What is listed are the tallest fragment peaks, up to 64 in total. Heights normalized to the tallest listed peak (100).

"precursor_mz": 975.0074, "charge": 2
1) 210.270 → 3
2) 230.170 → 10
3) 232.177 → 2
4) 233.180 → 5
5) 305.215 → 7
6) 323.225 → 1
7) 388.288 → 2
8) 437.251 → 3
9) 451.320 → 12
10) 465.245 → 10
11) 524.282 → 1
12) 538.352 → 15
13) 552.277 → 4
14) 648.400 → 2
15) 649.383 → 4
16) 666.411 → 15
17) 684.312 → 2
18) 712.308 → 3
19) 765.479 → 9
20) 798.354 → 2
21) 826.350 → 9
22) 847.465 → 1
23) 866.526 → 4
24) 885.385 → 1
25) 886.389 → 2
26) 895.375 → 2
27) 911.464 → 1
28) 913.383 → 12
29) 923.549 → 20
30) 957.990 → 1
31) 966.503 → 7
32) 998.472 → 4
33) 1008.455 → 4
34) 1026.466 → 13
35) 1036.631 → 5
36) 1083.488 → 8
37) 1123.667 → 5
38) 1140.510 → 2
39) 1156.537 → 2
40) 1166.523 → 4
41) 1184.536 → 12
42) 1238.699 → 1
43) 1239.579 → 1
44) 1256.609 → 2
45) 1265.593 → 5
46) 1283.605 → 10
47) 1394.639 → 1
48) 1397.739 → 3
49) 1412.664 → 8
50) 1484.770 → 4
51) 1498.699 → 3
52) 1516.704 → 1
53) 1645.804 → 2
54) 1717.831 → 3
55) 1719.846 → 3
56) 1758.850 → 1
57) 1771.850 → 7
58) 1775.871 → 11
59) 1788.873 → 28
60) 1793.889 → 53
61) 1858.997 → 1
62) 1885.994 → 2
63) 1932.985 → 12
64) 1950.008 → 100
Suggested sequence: (+304.21)-C(+57.02)SC(+57.02)NSLGTVQSK(+304.21) (prob. 0.99)
Modified residues: a TMTpro tag on the N-terminus, carbamidomethylation on C1, carbamidomethylation on C3 and a TMTpro tag on K12
Calculated monoisotopic mass: 1948.0003 Da
Mass error: -0.0 ppm
Share of listed intensity explained: 46%
Backbone bonds with an ion: 11 of 11
From protein: Laminin subunit beta-1 (LOC103062972, A0A9F2WH13)
Location: 977-988
Precursor neutral mass: 1948.000 Da
Stretches of unproven order: none
Annotated peaks:
1) 210.270 → 3 "?"
2) 230.170 → 10 "?"
3) 232.177 → 2 "?"
4) 233.180 → 5 "?"
5) 305.215 → 7 "intact tag"
6) 323.225 → 1 "?"
7) 388.288 → 2 "?"
8) 437.251 → 3 "a_1"
9) 451.320 → 12 "y_1"
10) 465.245 → 10 "b_1"
11) 524.282 → 1 "a_2"
12) 538.352 → 15 "y_2"
13) 552.277 → 4 "b_2"
14) 648.400 → 2 "y_3-H2O"
15) 649.383 → 4 "y_3-NH3"
16) 666.411 → 15 "y_3"
17) 684.312 → 2 "a_3"
18) 712.308 → 3 "b_3"
19) 765.479 → 9 "y_4"
20) 798.354 → 2 "a_4"
21) 826.350 → 9 "b_4"
22) 847.465 → 1 "?"
23) 866.526 → 4 "y_5"
24) 885.385 → 1 "a_5"
25) 886.389 → 2 "?"
26) 895.375 → 2 "b_5-H2O"
27) 911.464 → 1 "?"
28) 913.383 → 12 "b_5"
29) 923.549 → 20 "y_6"
30) 957.990 → 1 "?"
31) 966.503 → 7 "p-NH3(2+)"
32) 998.472 → 4 "a_6"
33) 1008.455 → 4 "b_6-H2O"
34) 1026.466 → 13 "b_6"
35) 1036.631 → 5 "y_7"
36) 1083.488 → 8 "b_7"
37) 1123.667 → 5 "y_8"
38) 1140.510 → 2 "?"
39) 1156.537 → 2 "a_8"
40) 1166.523 → 4 "b_8-H2O"
41) 1184.536 → 12 "b_8"
42) 1238.699 → 1 "?"
43) 1239.579 → 1 "?"
44) 1256.609 → 2 "?"
45) 1265.593 → 5 "b_9-H2O"
46) 1283.605 → 10 "b_9"
47) 1394.639 → 1 "b_10-NH3"
48) 1397.739 → 3 "y_10"
49) 1412.664 → 8 "?"
50) 1484.770 → 4 "y_11"
51) 1498.699 → 3 "b_11"
52) 1516.704 → 1 "?"
53) 1645.804 → 2 "?"
54) 1717.831 → 3 "?"
55) 1719.846 → 3 "?"
56) 1758.850 → 1 "?"
57) 1771.850 → 7 "?"
58) 1775.871 → 11 "?"
59) 1788.873 → 28 "?"
60) 1793.889 → 53 "?"
61) 1858.997 → 1 "?"
62) 1885.994 → 2 "?"
63) 1932.985 → 12 "?"
64) 1950.008 → 100 "?"

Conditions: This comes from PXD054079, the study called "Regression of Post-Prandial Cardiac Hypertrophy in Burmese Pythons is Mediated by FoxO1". The sample under study is from Python bivittatus. Recorded for this sample: material: heart ventricle tissue; mixed: pooled feeding timepoints (TMT multiplex). The protease used was trypsin. MS/MS acquired on Q Exactive HF-X. Processing: isotope clusters collapsed and converted to charge 1; other peaks left as measured.